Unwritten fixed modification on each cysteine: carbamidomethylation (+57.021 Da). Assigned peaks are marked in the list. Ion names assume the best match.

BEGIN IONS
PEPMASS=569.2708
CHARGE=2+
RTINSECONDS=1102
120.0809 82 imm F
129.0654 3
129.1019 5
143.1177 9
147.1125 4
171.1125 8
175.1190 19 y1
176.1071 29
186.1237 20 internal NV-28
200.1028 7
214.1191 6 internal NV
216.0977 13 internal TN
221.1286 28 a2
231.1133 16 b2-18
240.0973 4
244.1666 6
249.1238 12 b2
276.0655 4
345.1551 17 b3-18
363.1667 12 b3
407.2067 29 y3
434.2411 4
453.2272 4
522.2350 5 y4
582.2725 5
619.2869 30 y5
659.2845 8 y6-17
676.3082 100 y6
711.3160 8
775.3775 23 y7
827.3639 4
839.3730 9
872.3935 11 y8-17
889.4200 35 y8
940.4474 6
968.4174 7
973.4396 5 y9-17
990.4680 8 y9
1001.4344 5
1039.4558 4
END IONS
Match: FTNVGPDTMR
Estimated probability: 0.99
Modifications: none | Chemical formula: C48H76N14O16S | Monoisotopic mass: 1136.5284 Da | Mass error: -1.2 ppm

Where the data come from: Proteolysis was carried out with trypsin. Instrument of acquisition: Q Exactive.